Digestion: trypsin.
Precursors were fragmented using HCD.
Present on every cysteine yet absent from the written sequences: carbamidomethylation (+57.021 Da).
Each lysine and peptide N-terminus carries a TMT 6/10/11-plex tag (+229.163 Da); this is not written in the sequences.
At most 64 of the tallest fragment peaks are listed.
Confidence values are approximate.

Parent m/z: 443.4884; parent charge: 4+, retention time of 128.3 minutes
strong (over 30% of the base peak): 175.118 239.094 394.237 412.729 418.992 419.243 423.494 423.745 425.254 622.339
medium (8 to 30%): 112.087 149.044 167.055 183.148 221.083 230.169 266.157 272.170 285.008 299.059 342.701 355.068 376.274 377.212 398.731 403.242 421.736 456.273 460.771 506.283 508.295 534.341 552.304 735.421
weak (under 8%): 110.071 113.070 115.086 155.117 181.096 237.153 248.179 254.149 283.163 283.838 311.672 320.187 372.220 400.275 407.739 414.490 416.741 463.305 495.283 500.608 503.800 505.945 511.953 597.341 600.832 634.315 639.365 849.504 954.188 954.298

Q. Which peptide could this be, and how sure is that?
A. SRPNS[Phospho]APIGGPRPR 0.99

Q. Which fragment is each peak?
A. Imm-R-NH3 112.087 | y1 175.118 | intact tag 230.169 | b2 2+ 237.153 | y2 272.170 | y5-NH3 2+ 283.163 | y8 3+ 283.838 | y6-NH3 2+ 311.672 | y6 2+ 320.187 | b4 2+ 342.701 | b5-H3PO4 2+ 377.212 | b6-H3PO4 2+ 412.729 | y8-NH3 2+ 416.741 | prec-H3PO4 4+ 418.992 | prec-H3PO4 4+ isotope 419.243 | y8 2+ 425.254 | b2-NH3 456.273 | y9 2+ 460.771 | y10-H3PO4 2+ 495.283 | y4-NH3 508.295 | y11-H3PO4 2+ 552.304 | y12-H3PO4 2+ 600.832 | y6-NH3 622.339 | y6 639.365 | y7-NH3 735.421 | y8 849.504

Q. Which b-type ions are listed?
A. b2 and b4.

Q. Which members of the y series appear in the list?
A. y1, y2, y6, y8 and y9.